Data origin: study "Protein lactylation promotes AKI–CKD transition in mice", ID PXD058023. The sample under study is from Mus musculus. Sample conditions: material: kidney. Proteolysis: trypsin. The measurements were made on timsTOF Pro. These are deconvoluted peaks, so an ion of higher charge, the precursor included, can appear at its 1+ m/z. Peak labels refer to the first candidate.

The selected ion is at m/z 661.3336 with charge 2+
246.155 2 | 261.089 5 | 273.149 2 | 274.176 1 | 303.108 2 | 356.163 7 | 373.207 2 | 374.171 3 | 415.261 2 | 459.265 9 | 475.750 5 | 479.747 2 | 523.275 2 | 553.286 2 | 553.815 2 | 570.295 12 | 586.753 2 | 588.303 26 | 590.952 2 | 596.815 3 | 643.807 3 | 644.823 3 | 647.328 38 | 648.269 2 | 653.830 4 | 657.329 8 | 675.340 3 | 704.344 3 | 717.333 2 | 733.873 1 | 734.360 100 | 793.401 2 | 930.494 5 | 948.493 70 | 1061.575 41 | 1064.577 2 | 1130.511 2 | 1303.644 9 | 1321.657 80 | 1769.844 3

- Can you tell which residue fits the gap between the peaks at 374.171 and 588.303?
  With a residue mass of 214.132, lysine (K) with hydroxyisobutyrylation matches the gap of 214.132.

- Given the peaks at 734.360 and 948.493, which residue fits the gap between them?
  Delta = 214.133; match: lysine (K) with hydroxyisobutyrylation (residue mass 214.132).

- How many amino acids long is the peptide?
  The peptide is 11 residues long.

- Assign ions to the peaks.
  - 246.16: y2+ +AR
- 459.27: y4+ +NV
- 647.33: y6+ +GM
- 734.36: y7+ +S
- 948.49: y8+ +K(hib)
- 1061.58: y9+ +I
- 596.82: y10++ +M
- 261.09: b2+ +EM
- 374.17: b3+ +I
- 588.30: b4+ +K(hib)
- 675.34: b5+ +S
- 717.33: y7-NH3+
- 930.49: y8-H2O+
- 356.16: b3-H2O+
- 570.30: b4-H2O+
- 657.33: b5-H2O+
- 1130.51: b10-NH3+
- 1321.66: prec+

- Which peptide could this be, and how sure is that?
  EMIK(hib)SGMNVAR
Confidence: high, 90%
Other candidates: none in contention